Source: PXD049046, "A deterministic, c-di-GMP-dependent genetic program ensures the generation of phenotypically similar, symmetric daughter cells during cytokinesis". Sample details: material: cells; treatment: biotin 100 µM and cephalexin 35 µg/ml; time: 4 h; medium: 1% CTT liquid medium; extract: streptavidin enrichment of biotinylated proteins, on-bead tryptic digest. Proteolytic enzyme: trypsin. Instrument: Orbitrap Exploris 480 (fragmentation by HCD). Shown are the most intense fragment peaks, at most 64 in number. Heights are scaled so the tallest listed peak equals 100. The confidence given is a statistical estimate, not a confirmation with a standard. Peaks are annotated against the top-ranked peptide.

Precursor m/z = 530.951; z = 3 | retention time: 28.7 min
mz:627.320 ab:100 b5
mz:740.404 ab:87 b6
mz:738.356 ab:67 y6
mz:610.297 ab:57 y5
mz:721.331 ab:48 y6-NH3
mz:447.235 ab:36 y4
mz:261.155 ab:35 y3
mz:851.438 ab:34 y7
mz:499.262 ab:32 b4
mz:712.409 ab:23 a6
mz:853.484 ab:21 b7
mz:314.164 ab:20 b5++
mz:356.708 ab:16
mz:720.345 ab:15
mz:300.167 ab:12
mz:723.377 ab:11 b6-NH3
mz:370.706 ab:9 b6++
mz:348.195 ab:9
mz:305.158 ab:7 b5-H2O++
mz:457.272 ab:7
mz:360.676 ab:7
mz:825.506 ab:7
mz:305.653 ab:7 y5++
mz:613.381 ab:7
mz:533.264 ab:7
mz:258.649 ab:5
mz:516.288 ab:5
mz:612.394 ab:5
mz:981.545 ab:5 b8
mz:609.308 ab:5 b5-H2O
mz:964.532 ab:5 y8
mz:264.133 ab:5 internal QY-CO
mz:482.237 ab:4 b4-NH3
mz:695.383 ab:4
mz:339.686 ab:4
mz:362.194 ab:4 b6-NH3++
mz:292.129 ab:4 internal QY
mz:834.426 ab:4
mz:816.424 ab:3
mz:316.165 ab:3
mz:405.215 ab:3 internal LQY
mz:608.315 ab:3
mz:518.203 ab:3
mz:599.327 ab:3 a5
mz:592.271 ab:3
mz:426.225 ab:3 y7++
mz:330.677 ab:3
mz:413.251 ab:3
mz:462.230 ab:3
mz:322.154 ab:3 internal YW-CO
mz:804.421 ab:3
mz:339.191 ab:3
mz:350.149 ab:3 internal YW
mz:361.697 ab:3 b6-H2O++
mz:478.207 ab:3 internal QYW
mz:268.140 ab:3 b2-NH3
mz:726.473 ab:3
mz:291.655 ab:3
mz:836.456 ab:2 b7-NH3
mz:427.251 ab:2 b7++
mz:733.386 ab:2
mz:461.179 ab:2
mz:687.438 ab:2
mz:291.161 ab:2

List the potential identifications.
QRVDQLLQYWGGK
Estimated confidence: 99%

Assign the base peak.
m/z 627.320 = b5; the first 5 residues (QRVDQ), charge 1+.

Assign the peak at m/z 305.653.
m/z 305.653 is assigned as y5++, that is, the last 5 residues (YWGGK), charge 2+.

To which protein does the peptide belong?
Polyhydroxyalkanoic acid system protein (BHS09_20360, A0AA46SHC4), residues 19 to 31; number of other genes with the same peptide: 1.

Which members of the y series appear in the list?
y3, y4, y5, y6, y7 and y8.